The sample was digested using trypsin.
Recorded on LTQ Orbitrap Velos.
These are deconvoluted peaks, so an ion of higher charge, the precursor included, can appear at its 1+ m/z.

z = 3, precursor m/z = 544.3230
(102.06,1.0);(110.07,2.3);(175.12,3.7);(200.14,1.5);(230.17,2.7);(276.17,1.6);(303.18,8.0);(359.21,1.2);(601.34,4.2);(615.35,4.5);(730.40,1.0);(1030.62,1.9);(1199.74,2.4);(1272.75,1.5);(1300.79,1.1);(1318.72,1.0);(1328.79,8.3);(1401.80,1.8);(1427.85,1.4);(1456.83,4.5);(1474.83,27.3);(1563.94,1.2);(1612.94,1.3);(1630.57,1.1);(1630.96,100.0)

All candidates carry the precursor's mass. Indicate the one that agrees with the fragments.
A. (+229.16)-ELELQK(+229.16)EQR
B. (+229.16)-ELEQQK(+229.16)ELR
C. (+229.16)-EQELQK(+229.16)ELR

Choice A ((+229.16)-ELELQK(+229.16)EQR).

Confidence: near certain, 99%
Peak labels:
y1+ 175.12
y2+ 303.18
y6+ 1030.62
y8+ 1272.75
b1+ 359.21
b3+ 601.34
b6+ 1199.74
b7+ 1328.79
a7+ 1300.79
parent+ 1630.96
Imm-E 102.06
cleaved tag 230.17